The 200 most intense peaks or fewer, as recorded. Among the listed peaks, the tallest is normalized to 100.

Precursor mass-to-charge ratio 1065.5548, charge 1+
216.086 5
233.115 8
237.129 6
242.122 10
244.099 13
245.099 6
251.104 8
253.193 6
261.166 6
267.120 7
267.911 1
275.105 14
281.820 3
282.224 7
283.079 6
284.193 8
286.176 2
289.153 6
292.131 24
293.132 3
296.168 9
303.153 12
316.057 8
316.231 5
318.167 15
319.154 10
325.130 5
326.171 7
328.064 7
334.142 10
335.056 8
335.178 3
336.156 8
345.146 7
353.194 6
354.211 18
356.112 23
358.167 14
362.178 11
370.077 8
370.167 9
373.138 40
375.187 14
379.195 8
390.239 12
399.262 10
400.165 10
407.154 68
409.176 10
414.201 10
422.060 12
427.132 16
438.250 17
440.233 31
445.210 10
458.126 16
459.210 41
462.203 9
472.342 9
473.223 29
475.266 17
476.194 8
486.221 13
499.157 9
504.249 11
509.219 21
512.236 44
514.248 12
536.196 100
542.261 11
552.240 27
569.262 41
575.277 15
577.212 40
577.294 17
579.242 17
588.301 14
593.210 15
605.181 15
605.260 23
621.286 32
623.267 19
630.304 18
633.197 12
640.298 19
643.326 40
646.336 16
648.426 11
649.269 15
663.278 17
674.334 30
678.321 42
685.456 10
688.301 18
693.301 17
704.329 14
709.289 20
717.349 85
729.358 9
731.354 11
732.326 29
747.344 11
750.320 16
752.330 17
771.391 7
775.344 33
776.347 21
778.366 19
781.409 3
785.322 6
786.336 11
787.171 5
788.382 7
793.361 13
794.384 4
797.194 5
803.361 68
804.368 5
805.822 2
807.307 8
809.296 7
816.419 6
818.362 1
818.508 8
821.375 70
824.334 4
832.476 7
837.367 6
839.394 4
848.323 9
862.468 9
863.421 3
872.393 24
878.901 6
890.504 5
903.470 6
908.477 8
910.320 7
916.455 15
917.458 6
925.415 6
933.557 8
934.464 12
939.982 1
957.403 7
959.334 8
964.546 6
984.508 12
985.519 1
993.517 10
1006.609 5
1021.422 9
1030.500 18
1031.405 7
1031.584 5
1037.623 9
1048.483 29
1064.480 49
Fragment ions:
m/z 286.176: int LTA
m/z 292.131: b2
m/z 293.132: b2 isotope
m/z 316.231: y3
m/z 373.138: int QDE
m/z 399.262: y4-H2O
m/z 407.154: b3
m/z 459.210: int DELT
m/z 486.221: int QDEL
m/z 536.196: b4
m/z 621.286: a5
m/z 649.269: b5
m/z 732.326: b6-H2O
m/z 750.320: b6
m/z 793.361: a7
m/z 803.361: b7-H2O
m/z 804.368: b7-H2O isotope
m/z 821.375: b7
m/z 916.455: b8-H2O
m/z 917.458: b8-H2O isotope
m/z 934.464: b8
m/z 1048.483: prec-NH3
Plausible peptides:
* YQDELTALL, high, 99%
Backbone bonds with an ion: 7 of 8 | Protein match: LIM domain-containing protein ajuba (AJUBA, Q96IF1) | Position in protein: 276-284 | Organism: Homo sapiens | Neutral mass: 1064.548 Da

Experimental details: Source species: Homo sapiens. The sample: material: pancreatic islets; clinical group: non-diabetic donor; treatment: none (untreated); extract: HLA class I-bound peptides (W6/32 immunoprecipitation). The workflow contained no protease digestion step. The peptides were measured on timsTOF SCP.